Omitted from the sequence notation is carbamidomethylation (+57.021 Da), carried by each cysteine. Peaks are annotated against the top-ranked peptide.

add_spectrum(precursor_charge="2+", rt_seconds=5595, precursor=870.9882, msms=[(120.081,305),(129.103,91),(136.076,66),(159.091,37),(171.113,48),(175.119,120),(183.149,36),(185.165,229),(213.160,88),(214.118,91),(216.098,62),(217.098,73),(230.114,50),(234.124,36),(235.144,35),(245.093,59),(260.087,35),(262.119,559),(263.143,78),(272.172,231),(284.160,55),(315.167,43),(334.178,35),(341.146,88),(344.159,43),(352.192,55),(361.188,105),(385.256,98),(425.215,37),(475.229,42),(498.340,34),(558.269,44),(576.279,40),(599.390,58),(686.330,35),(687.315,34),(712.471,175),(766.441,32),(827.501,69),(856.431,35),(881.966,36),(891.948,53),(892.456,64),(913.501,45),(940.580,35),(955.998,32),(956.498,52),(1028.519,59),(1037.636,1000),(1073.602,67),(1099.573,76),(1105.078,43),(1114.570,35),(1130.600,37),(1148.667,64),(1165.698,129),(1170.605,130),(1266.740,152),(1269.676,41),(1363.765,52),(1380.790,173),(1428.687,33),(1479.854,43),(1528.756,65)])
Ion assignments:
* 175.119 = y(1)
* 272.172 = y(2)
* 385.256 = y(3)
* 498.340 = y(4)
* 599.390 = y(5)
* 712.471 = y(6)
* 827.501 = y(7)
* 940.580 = y(8)
* 1037.636 = y(9)
* 1165.698 = y(10)
* 1266.740 = y(11)
* 1380.790 = y(12)
* 1479.854 = y(13)
* 262.119 = b(2)
* 361.188 = b(3)
* 475.229 = b(4)
* 576.279 = b(5)
* 1148.667 = y(10)-17
* 1363.765 = y(12)-17
* 245.093 = b(2)-17
* 344.159 = b(3)-17
* 558.269 = b(5)-18
* 686.330 = b(6)-18
* 687.315 = b(6)-17
* 234.124 = a(2)
* 214.118 = int(NV)
* 216.098 = int(NT)
* 230.114 = int(TQ)
* 315.167 = int(VNT)
* 120.081 = immonium F
Proposed peptide: FNVNTQPLDLTLLPR (very strong)
PTMs: none
Elemental formula: C79H129N21O23
Precursor mass error: +2.8 ppm
Intensity explained: 66%
Backbone bonds with an ion: 13 of 14
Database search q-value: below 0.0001
Source protein: DNA repair protein (MXAN_3572, Q1D6G1)
Residues: 873-887
Protein's organism: Myxococcus xanthus
Precursor neutral mass: 1739.962 Da
Order taken from the database: F1-N2

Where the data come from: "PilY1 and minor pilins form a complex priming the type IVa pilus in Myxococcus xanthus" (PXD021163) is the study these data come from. The sample comes from Myxococcus xanthus DK 1622. The sample: strain: DK1622 derivative. Protease used: trypsin. Instrument: Q Exactive.